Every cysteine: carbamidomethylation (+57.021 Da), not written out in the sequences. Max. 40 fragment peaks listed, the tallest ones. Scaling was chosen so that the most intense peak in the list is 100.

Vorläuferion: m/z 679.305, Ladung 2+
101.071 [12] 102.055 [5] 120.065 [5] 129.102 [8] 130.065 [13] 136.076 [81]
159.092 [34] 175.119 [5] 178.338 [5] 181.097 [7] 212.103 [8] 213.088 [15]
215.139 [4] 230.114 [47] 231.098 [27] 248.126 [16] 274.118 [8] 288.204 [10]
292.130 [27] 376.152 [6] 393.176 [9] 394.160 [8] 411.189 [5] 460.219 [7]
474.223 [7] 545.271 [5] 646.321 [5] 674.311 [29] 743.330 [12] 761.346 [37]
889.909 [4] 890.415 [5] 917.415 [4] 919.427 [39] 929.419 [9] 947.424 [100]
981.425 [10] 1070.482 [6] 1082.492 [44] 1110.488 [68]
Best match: SRTEAESWYQT
Reliability: firm, 99%
Formula: C58H84N16O22
Monoisotopic mass: 1356.5946 Da
Share of listed intensity explained: 84%
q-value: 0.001
Protein: Keratin, type II cytoskeletal 5 (KRT5, P13647)
Position in protein: 353-363
Species: Homo sapiens
Cleavage: one end was not made by the enzyme
Peak identities:
ion	m/z
y1	120.07
y2	248.13
y3	411.19
b5	545.27
b6	674.31
b7	761.35
b8	947.42
b9	1110.49
y1-H2O	102.06
y2-H2O	230.11
y2-NH3	231.10
y3-H2O	393.18
y3-NH3	394.16
b7-H2O	743.33
b8-H2O	929.42
a6	646.32
a8	919.43
a9	1082.49
internal-SW	274.12
internal-YQ	292.13
Imm-Q	101.07
Imm-Y	136.08
Imm-W	159.09

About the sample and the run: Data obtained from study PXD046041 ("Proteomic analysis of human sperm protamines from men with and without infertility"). In terms of species, the sample is from Homo sapiens. The study assesses protamine isoforms and post-translational modifications in human sperm to find how they differ in infertile men with reduced sperm motility or low sperm count. Sperm from fertile normozoospermic men, infertile asthenozoospermic men and infertile oligoasthenoteratozoospermic men were analysed by top-down and bottom-up LC-MS. These bottom-up runs digest gel-isolated protamine bands with trypsin, chymotrypsin or elastase. Sample conditions: material: sperm; extract: acid-extracted protamines, gel bands of protamine 1 and 2. Proteins were proteolysed with trypsin. The mass spectrometer used for acquisition was Orbitrap Fusion Lumos.